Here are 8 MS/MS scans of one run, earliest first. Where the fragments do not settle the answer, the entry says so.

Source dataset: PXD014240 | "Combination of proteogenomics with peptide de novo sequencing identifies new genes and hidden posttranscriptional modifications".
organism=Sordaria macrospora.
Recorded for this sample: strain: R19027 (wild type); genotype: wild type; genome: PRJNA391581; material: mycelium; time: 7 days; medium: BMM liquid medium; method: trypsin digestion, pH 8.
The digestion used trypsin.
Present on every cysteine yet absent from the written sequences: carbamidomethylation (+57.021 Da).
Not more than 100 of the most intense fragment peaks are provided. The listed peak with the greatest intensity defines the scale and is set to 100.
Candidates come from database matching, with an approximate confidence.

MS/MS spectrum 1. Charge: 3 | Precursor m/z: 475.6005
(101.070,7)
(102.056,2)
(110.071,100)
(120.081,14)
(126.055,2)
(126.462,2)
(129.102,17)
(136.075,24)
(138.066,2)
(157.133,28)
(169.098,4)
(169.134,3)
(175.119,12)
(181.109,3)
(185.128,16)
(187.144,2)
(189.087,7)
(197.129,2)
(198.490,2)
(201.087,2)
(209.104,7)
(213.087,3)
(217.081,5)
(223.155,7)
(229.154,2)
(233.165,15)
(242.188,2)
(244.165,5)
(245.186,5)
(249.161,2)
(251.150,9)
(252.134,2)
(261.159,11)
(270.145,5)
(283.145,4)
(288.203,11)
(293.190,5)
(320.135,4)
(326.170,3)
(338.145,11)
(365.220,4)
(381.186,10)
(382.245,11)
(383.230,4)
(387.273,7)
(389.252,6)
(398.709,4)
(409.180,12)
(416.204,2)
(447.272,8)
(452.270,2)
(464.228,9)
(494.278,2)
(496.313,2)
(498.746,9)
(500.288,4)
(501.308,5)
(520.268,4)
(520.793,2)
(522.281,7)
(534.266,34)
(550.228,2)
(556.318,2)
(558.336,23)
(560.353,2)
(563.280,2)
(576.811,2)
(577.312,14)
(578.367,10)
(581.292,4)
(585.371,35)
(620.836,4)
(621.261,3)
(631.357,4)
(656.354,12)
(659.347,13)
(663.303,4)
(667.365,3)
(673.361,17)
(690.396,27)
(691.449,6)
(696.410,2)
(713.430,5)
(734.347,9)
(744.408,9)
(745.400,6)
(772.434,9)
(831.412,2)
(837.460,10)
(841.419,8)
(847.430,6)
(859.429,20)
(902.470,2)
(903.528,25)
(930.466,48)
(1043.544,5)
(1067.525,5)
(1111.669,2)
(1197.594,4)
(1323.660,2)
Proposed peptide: LAEAHPDLPVHIL
Certainty: 99%
Termini: one end was not made by the enzyme
Stretches of unproven order: P6-D7, P9-V10
Annotation: 110.071 imm H; 157.133 a2; 903.528 y8; 185.128 b2; 659.347 int. PDLPVH; 409.180 int. AEAH; 656.354 y12++; 338.145 int. EAH; 382.245 y3; 578.367 y5; 734.347 b7; 447.272 int. LPVH; 522.281 b10++; 691.449 y6; 847.430 b8; 1043.544 b10; 245.186 y2; 320.135 int. EAH-H2O; 620.836 y11++; 326.170 int. PDL; 520.793 y9++; 452.270 y8++; 556.318 y10++; 102.056 imm E

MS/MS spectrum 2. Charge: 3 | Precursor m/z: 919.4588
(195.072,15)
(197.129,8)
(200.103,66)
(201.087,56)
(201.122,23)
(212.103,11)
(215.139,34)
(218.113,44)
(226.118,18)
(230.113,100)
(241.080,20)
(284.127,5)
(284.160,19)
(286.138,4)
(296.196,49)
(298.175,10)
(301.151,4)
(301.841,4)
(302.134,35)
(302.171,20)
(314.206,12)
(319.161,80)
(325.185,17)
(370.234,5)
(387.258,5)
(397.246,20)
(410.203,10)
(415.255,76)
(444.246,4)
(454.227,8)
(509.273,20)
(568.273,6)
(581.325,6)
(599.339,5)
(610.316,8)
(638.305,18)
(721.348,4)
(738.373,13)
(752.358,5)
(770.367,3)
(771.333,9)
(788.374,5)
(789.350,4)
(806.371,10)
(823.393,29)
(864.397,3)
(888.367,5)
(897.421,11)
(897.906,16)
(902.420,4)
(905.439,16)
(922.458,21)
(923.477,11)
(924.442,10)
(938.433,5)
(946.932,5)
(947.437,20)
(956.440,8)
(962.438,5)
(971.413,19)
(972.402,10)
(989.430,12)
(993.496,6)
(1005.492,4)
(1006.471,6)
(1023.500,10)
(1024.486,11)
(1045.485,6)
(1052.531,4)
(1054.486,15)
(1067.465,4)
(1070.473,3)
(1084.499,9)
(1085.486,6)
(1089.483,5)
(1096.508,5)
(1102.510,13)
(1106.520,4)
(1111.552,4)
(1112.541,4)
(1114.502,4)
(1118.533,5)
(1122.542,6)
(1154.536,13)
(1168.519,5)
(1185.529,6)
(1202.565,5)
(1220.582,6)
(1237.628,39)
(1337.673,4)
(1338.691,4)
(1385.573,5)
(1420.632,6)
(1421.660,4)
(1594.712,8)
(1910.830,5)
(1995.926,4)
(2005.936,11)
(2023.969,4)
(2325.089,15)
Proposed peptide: LSITPSPQVENAVAENKDDSQTITQA
Certainty: 90%
Termini: one end was not made by the enzyme
Stretches of unproven order: L1-S2, P5-S6, P7-A12, A14-E15, K17-Q21, Q25-A26
Annotation: 319.161 y3; 415.255 b4; 200.103 y2-H2O; 201.087 y2-NH3; 296.196 b3-H2O; 218.113 y2; 1237.628 b12; 302.134 y3-NH3; 201.122 b2; 302.171 int. SIT; 397.246 b4-H2O; 509.273 int. PSPQV; 284.160 int. SIT-H2O; 325.185 int. PQV; 2325.089 b22; 1154.536 b22-NH3++; 314.206 b3; 410.203 int. PSPQ; 454.227 int. PQVE; 1220.582 y11; 568.273 int. PQVEN; 581.325 b6-H2O; 1420.632 y13; 387.258 a4; 599.339 b6; 1202.565 y11-H2O; 444.246 int. QTIT; 1106.520 y10; 1112.541 b21++; 286.138 int. TPS; 301.151 y3-H2O; 1114.502 y21-NH3++

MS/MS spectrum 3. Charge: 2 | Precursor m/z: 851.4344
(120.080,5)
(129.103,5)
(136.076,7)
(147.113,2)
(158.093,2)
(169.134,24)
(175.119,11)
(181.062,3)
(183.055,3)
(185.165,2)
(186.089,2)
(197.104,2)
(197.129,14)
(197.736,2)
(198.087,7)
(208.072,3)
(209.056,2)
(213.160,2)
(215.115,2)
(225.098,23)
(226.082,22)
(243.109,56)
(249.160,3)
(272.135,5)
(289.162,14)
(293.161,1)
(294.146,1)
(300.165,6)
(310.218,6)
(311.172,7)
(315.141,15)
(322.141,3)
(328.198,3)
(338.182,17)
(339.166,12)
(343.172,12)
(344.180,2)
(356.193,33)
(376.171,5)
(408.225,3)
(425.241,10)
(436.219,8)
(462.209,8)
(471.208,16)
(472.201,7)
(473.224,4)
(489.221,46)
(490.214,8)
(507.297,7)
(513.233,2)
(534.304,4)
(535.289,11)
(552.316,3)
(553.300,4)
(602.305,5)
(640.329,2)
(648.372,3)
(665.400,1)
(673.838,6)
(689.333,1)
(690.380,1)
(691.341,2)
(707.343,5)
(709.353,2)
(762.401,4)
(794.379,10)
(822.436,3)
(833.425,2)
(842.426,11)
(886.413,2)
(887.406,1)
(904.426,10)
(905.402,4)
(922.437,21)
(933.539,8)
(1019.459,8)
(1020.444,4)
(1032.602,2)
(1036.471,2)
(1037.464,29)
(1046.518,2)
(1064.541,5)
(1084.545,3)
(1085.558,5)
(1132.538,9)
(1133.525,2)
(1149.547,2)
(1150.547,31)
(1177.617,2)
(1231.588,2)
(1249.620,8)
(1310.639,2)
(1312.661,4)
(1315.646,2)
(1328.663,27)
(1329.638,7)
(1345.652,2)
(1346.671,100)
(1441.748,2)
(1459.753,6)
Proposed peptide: QNLPVIDQSSLW(+31.99)NR
Certainty: 90%
Stretches of unproven order: Q1-N2, S10-W12
Annotation: 1346.671 y11; 243.109 b2; 489.221 y3-H2O; 356.193 b3; 1150.547 y9; 1037.464 y8; 1328.663 y11-H2O; 169.134 int. PV-CO; 225.098 b2-H2O; 226.082 b2-NH3; 922.437 y7; 338.182 b3-H2O; 197.129 int. PV; 289.162 y2; 339.166 b3-NH3; 175.119 y1; 535.289 b5-NH3; 842.426 precursor-H2O++; 425.241 int. PVID; 794.379 y6; 904.426 y7-H2O; 1132.538 y9-H2O; 436.219 b4-NH3; 1249.620 y10; 1019.459 y8-H2O; 1329.638 y11-NH3; 1459.753 y12; 673.838 y11++; 1064.541 b10-H2O; 707.343 y5; 602.305 y4-H2O; 272.135 y2-NH3; 553.300 int. PVIDQ; 1020.444 y8-NH3; 534.304 b5-H2O; 552.316 b5; 648.372 b6-NH3; 328.198 a3; 158.093 y1-NH3; 213.160 int. VI; 1441.748 y12-H2O; 215.115 a2; 1133.525 y9-NH3; 1177.617 b11-H2O; 185.165 int. VI-CO; 640.329 int. PVIDQS; 665.400 b6; 689.333 y5-H2O

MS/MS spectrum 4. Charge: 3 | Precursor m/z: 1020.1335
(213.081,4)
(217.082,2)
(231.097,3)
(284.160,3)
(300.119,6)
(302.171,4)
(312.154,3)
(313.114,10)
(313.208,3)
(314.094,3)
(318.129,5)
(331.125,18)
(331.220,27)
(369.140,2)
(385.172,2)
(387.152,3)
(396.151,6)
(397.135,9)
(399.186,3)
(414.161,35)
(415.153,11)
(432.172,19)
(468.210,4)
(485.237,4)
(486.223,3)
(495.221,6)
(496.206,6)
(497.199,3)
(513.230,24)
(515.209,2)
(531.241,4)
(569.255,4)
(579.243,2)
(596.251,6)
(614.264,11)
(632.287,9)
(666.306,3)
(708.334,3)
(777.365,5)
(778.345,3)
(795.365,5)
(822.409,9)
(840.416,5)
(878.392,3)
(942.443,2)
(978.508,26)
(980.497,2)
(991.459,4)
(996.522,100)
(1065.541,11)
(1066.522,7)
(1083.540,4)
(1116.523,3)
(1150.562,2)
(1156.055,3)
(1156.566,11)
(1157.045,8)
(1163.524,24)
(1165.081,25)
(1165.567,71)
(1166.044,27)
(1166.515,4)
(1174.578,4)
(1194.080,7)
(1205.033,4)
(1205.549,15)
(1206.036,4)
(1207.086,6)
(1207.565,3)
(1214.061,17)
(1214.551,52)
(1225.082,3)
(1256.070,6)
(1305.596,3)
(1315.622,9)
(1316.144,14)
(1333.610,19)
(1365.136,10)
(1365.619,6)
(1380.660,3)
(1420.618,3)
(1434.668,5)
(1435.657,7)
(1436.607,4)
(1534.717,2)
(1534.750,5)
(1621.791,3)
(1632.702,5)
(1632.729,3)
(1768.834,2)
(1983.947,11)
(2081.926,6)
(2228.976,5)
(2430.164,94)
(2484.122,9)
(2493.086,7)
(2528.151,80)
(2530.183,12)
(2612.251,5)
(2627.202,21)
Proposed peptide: NSETVTPTFTNFSPVSADS(+79.97)PPTSPADRR
Certainty: 40%
Not ruled out: NSETVTPTFTNFSPVSADSPPTS(+79.97)PADRR 40%; NSETVTPTFTNFSPVS(+79.97)ADSPPTSPADRR 10%
Positional isomers that this scan does not fully resolve.
Annotation (best match): 996.522 y9; 2430.164 y23-H3PO4; 2528.151 y23; 414.161 b4-H2O; 331.220 y2; 978.508 y9-H2O; 1165.081 y22-H3PO4++; 513.230 b5-H2O; 1163.524 y10; 2627.202 y24; 432.172 b4; 331.125 b3; 1214.061 y22++; 1205.549 y22-NH3++; 1065.541 y10-H3PO4; 1983.947 y19-H3PO4; 313.114 b3-H2O; 632.287 b6; 2081.926 y19; 1256.070 y23-NH3++; 300.119 int. SET-H2O; 1534.750 y15-H3PO4; 2228.976 y20; 318.129 int. SET; 531.241 b5; 302.171 int. TVT; 569.255 int. PTSPAD; 1436.607 y13; 1205.033 y22-H2O++; 708.334 int. PTFTNF; 314.094 b3-NH3; 313.208 y2-H2O; 1116.523 y21-H3PO4++; 1621.791 y16-H3PO4; 1305.596 y24-NH3++; 284.160 int. SPV; 1632.729 y15; 231.097 int. ET; 1768.834 y17-H3PO4; 217.082 int. SE

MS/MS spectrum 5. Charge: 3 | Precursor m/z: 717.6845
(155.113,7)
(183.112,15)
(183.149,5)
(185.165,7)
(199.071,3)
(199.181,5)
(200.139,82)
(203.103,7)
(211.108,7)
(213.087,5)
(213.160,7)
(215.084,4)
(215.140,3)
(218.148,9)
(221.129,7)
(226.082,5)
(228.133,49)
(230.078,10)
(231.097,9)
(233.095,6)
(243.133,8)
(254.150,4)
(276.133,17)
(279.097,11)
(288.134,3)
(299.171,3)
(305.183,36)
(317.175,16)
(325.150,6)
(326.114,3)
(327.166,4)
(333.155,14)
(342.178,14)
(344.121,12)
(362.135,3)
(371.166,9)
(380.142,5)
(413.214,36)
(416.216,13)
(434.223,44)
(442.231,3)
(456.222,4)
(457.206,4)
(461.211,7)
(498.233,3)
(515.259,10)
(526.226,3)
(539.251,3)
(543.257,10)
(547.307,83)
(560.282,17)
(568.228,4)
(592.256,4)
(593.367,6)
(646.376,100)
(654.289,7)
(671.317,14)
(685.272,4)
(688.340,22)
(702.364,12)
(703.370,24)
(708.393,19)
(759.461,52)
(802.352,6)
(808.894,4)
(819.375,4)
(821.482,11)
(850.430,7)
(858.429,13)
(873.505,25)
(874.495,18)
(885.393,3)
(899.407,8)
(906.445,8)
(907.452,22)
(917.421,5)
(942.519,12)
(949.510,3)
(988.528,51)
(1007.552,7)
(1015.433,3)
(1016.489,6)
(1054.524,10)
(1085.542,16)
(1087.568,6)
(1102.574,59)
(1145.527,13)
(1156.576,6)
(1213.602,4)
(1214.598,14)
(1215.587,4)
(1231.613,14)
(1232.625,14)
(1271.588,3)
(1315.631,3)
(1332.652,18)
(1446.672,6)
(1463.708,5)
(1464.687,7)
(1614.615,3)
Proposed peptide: NLNAFQMTENN(+0.98)NIVIESAK
Certainty: 55%
Not ruled out: NLNAFQMTENNN(+0.98)IVIESAK 40%
Positional isomers that this scan does not fully resolve.
Annotation (best match): 646.376 y6; 547.307 y5; 200.139 a2; 1102.574 y10; 759.461 y7; 988.528 y9; 228.133 b2; 434.223 y4; 305.183 y3; 413.214 b4; 873.505 y8; 688.340 b6; 1332.652 y12; 276.133 int. FQ; 560.282 b5; 1085.542 y10-NH3; 1232.625 y11 13C; 1214.598 y11-NH3; 671.317 b6-NH3; 342.178 b3; 1231.613 y11; 333.155 int. NAF; 416.216 y4-H2O; 344.121 int. NN(+0.98)N; 543.257 b5-NH3; 230.078 int. NN(+0.98); 218.148 y2; 231.097 int. TE; 243.133 int. IE; 461.211 int. NAFQ; 211.108 b2-NH3; 213.160 int. IV; 185.165 int. IV-CO; 203.103 int. TE-CO; 1446.672 y13-NH3; 325.150 b3-NH3; 233.095 int. MT; 802.352 b7-NH3; 213.087 int. TE-H2O; 1463.708 y13; 1213.602 y11-H2O; 819.375 b7; 215.084 int. MT-H2O; 457.206 int. NN(+0.98)NI; 299.171 int. LNA; 442.231 int. N(+0.98)NIV; 362.135 int. MTE; 1315.631 y12-NH3; 215.140 int. IE-CO

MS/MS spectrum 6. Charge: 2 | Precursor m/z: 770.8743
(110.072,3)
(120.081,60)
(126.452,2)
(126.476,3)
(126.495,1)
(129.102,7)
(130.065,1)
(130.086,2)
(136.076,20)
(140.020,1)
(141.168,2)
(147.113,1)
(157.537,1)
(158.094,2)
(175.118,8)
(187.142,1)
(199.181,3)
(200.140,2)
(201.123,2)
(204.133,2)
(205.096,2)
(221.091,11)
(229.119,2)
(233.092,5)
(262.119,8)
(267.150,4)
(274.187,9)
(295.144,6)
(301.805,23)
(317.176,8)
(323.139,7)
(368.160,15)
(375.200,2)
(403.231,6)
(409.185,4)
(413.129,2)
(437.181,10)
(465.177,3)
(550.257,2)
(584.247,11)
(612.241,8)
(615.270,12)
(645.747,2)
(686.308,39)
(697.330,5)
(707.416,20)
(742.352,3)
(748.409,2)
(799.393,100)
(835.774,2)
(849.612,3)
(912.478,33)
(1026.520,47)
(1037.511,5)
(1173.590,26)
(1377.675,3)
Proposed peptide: YGFFNILAD(-18.01)DEVR
Certainty: 45%
Not ruled out: YGFFNILADD(-18.01)EVR 45%
Positional isomers that this scan does not fully resolve.
Annotation (best match): 799.393 y7; 120.081 imm F; 1026.520 y9; 686.308 y6; 912.478 y8; 1173.590 y10; 136.076 imm Y; 368.160 b3; 615.270 y5; 221.091 b2; 274.187 y2; 612.241 b5-NH3; 175.118 y1; 262.119 int. FN; 295.144 int. FF; 403.231 y3; 267.150 int. FF-CO; 409.185 int. FFN; 1377.675 y12; 742.352 b6; 413.129 int. AD(-18.01)DE; 375.200 int. FNI; 158.094 y1-NH3; 205.096 int. GF; 201.123 int. EV-CO; 229.119 int. EV

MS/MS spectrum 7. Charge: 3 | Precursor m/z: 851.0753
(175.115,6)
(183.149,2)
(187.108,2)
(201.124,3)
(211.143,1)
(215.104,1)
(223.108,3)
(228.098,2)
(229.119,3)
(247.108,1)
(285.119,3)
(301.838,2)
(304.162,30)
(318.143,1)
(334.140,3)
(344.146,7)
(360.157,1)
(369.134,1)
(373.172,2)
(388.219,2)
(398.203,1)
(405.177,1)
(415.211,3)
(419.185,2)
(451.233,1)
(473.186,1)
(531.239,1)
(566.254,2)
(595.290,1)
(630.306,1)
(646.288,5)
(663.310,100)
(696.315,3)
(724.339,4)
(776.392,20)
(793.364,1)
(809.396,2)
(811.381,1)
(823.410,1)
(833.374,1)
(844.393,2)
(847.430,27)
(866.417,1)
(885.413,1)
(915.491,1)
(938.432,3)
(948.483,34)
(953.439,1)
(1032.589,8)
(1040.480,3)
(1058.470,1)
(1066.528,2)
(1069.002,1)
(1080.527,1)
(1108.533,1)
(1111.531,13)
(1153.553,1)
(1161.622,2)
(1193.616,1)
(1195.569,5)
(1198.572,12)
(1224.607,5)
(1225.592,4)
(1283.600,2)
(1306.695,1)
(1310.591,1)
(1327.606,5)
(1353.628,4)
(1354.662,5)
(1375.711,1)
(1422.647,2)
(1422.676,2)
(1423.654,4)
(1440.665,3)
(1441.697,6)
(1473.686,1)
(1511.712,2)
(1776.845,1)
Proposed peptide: ASSGLDVLCHALESYTAIPFN(+0.98)ER
Certainty: 99%
Stretches of unproven order: A1-S3, G4-D6, L8-H10, E22-R23
Annotation: 663.310 y5; 948.483 y8; 304.162 y2; 847.430 y7; 776.392 y6; 1111.531 b11; 1198.572 y10; 1327.606 y11; 646.288 y5-NH3; 1224.607 b12; 1353.628 b13; 1423.654 y12-NH3; 1040.480 b10; 1440.665 b14; 201.124 int. LD-CO; 229.119 int. LD; 285.119 b4-H2O; 415.211 y7-H2O++; 566.254 y4; 183.149 int. IP-CO; 228.098 b3-H2O; 1422.676 b14-H2O; 187.108 int. DV-CO; 419.185 y3; 1511.712 y13; 373.172 int. SGLD; 531.239 b6; 630.306 b7; 215.104 int. DV; 885.413 b9-H2O; 1310.591 y11-NH3; 360.157 int. PFN(+0.98); 398.203 b5-H2O; 793.364 b15-H2O++; 211.143 int. IP; 1153.553 y20++; 369.134 int. CHA

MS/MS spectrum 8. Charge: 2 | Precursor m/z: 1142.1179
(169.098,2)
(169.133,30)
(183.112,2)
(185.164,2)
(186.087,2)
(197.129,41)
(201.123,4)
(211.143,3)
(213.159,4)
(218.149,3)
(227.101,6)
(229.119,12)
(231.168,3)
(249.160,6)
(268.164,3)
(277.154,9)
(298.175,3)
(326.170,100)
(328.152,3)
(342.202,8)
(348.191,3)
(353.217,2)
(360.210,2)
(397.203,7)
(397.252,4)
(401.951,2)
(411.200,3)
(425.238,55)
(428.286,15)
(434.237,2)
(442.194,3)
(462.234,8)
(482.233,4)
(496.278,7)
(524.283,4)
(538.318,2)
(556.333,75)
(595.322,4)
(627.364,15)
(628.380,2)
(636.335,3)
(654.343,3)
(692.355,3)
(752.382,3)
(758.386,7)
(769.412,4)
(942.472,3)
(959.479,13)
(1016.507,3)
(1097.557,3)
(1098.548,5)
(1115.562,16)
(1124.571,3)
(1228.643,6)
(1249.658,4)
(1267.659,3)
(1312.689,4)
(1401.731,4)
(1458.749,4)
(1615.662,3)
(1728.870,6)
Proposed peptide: YLANPETGLGVLTAGGAAAPVEVL
Certainty: 90%
Termini: one end was not made by the enzyme
Stretches of unproven order: Y1-L2, P5-L9, T13-A18, P20-V21, V23-L24
Annotation: 326.170 int. PVE; 556.333 y5; 425.238 int. PVEV; 1115.562 b11; 627.364 y6; 959.479 b9; 277.154 b2; 462.234 b4; 342.202 y3-H2O; 397.203 int. APVE; 249.160 a2; 1228.643 b12; 1098.548 b11-NH3; 1312.689 b13-NH3; 213.159 y2-H2O; 1097.557 b11-H2O; 231.168 y2; 348.191 b3; 942.472 b9-NH3; 1016.507 b10; 442.194 int. NPET; 268.164 int. APV; 328.152 int. PET; 538.318 y5-H2O; 186.087 int. AGG; 434.237 a4; 360.210 y3